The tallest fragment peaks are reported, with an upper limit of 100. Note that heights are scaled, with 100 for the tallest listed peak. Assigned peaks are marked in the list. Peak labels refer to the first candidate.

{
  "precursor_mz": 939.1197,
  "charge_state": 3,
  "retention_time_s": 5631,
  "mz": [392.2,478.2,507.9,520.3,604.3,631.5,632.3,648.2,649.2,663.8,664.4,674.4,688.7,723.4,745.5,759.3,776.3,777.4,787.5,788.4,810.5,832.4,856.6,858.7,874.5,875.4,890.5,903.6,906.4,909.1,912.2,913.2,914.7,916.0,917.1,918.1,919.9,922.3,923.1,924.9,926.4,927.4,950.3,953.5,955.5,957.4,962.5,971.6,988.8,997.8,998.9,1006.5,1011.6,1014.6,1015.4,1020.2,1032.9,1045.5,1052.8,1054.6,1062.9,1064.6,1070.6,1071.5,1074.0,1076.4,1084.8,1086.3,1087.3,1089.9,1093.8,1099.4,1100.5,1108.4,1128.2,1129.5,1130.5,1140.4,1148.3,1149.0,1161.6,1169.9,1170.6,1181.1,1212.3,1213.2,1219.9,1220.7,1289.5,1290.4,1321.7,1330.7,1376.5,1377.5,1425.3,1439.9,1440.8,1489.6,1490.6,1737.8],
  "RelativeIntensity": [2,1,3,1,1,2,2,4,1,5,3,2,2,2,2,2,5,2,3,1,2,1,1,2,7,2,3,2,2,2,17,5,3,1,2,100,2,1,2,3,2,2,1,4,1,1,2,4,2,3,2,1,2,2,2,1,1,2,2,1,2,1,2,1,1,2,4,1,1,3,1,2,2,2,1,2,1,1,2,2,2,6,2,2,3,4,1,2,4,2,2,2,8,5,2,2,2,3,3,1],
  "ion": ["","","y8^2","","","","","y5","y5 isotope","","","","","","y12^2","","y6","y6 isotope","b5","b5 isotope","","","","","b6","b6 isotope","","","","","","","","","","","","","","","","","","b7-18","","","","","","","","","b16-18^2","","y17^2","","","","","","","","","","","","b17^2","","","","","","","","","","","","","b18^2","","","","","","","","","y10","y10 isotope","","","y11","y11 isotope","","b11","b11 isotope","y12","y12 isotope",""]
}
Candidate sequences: {"(+229.16)-M(+15.99)TPVLSPQNLLSC(+57.02)DTHQQQGC(+57.02)R": 0.95}
PTMs: a TMT 6/10/11-plex tag on the N-terminus, oxidation on M1, carbamidomethylation on C13 and carbamidomethylation on C21
Elemental formula: C112[13C]4H192N35[15N]O39S3
Error: -1.5 ppm
Share of listed intensity explained: 22%
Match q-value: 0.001
Precursor neutral mass: 2814.337 Da
Peptide ends: one end was not made by the enzyme
Residues whose order the peaks leave open: M1-L5, P7-L10, C13-D14, T15-H16, Q19-R22

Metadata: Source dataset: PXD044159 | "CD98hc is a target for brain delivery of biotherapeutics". Source species: Homo sapiens. Enzymatic digestion was performed using trypsin. MS/MS on Orbitrap Fusion, fragmentation by CID. Fragment tolerance: 0.5 m/z.